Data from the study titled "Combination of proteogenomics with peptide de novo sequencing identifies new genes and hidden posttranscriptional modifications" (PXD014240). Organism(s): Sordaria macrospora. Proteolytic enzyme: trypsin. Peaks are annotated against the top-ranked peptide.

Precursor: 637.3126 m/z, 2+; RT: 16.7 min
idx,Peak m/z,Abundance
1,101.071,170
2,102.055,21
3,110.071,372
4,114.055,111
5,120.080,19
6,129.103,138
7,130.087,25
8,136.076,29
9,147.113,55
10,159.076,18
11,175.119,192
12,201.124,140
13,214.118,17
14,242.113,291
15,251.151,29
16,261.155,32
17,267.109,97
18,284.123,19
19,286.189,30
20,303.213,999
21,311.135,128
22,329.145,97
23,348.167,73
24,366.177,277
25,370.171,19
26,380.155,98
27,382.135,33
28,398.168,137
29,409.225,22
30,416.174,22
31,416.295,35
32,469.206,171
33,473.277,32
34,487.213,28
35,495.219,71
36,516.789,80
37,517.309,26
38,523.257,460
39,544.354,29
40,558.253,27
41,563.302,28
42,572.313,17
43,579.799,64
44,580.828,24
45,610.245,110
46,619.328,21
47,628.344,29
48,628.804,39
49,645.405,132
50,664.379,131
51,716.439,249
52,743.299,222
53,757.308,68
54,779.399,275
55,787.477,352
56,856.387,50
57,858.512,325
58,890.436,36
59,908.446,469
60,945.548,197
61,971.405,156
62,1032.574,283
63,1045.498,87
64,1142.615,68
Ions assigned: 303.213: y2; 908.446: y7; 523.257: y8++; 110.071: imm H; 366.177: b3; 779.399: y6; 175.119: y1; 971.405: b8; 201.124: a2; 664.379: y5; 610.245: b5; 267.109: internal HE; 1045.498: y8; 348.167: b3-H2O; 495.219: b4; 757.308: b6; 579.799: y9++; 856.387: b7; 628.804: prec-NH3++; 890.436: y7-H2O; 382.135: internal HED; 286.189: y2-NH3; 251.151: internal IH; 517.309: y4; 102.055: imm E; 120.080: imm F
Call: DIHEDFVDKR - firm
PTMs: none; Monoisotopic mass: 1272.6099 Da; Precursor error: +0.6 ppm; Backbone bonds with an ion: 9 of 9; Taxon: Sordaria macrospora; Residues whose order the peaks leave open: none